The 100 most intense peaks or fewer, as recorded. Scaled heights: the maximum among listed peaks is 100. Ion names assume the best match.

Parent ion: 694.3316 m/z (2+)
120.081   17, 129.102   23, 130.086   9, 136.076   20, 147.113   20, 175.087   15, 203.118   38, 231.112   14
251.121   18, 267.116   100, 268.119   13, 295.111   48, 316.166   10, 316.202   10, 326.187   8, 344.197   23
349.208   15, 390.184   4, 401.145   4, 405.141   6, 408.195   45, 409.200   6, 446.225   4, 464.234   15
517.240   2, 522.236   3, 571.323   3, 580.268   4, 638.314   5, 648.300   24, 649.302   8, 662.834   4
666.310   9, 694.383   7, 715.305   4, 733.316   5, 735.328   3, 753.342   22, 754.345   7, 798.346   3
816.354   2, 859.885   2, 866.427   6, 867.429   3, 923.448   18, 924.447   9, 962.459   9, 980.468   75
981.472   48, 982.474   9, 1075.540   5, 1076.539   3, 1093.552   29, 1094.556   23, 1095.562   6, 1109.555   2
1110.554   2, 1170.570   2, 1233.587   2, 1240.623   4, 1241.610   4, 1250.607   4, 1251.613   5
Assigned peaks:
- immonium F, 120.08
- y1-H2O, 129.10
- y1-NH3, 130.09
- y1, 147.11
- b2-CH4SO, 231.11
- a2, 267.12
- a2 13C, 268.12
- b2, 295.11
- b3-CH4SO, 344.20
- y3, 349.21
- b3-H2O, 390.18
- internal SW[Oxidation]D, 405.14
- b3, 408.20
- b3 13C, 409.20
- y4-H2O, 446.23
- y4, 464.23
- b5, 522.24
- b6-CH4SO, 571.32
- y5-H2O, 648.30
- y5-H2O 13C, 649.30
- y5, 666.31
- y6-H2O, 735.33
- y6, 753.34
- y6 13C, 754.35
- y7, 866.43
- y7 13C, 867.43
- y8, 923.45
- y8 13C, 924.45
- y9-H2O, 962.46
- y9, 980.47
- y9 13C, 981.47
- y9 13C2, 982.47
- y10-H2O, 1075.54
- y10-H2O 13C, 1076.54
- y10, 1093.55
- y10 13C, 1094.56
- y10 13C2, 1095.56
- y11, 1240.62
Putative IDs:
1) M[Oxidation]FIGGLSW[Oxidation]DTTK | probable, 90%
Molecular formula: C62H94N14O20S; Theoretical neutral mass: 1386.6490 Da; Mass error: -0.2 ppm; Explained intensity: 79%; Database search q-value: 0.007; Organism: Homo sapiens; Residues whose order the peaks leave open: none

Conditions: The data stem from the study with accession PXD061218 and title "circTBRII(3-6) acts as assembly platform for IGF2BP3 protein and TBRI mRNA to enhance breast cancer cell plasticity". The analysed material came from Homo sapiens. Sample details: strain: MDA-MB-231; material: cell lysate; extract: RNA pull-down with biotinylated antisense probe, on-bead tryptic digest. Digestion was done with trypsin. Acquisition: HCD on Orbitrap Exploris 480.